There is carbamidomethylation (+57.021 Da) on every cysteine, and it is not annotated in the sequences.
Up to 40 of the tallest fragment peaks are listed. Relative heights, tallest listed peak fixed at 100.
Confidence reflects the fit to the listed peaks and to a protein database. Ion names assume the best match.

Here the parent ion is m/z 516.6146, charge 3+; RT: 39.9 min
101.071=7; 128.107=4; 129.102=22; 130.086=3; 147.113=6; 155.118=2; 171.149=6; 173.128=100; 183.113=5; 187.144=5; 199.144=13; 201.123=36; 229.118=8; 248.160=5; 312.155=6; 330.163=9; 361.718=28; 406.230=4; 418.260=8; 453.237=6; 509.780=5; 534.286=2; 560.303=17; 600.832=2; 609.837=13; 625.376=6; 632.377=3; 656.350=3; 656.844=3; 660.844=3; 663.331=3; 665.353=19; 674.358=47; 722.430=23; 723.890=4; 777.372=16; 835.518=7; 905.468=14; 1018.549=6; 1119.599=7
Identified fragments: y1 +K = 147.11, y2 +T = 248.16, y4 +GT = 406.23, y5 +Q = 534.29, y6 +E = 663.33, y7 +N = 777.37, y8 +K = 905.47, y8^2 = 453.24, y9 +L = 1018.55, y9^2 = 509.78, y10 +T = 1119.60, y10^2 = 560.30, y11^2 +V = 609.84, y12^2 +E = 674.36, y13^2 +V = 723.89, b2 +TV = 201.12, b3 +E = 330.16, y1-H2O = 129.10, y1-NH3 = 130.09, y11-H2O^2 = 600.83, y12-H2O^2 = 665.35, b2-H2O = 183.11, b3-H2O = 312.16, a2 = 173.13, internal VE = 229.12, Q immonium = 101.07
Candidates:
1) TVEVTLKNEQGTTK - 99%
Molecular formula: C65H114N18O25
Matched intensity: 77%
Backbone bonds with an ion: 12 of 13
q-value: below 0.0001
Precursor neutral mass: 1546.822 Da
Residues the ladder does not order: G11-T12

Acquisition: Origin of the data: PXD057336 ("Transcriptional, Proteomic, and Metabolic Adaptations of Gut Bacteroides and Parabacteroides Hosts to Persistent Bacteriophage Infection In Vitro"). Proteins were digested with trypsin. Note that the data were acquired on Orbitrap Exploris 480 with HCD fragmentation.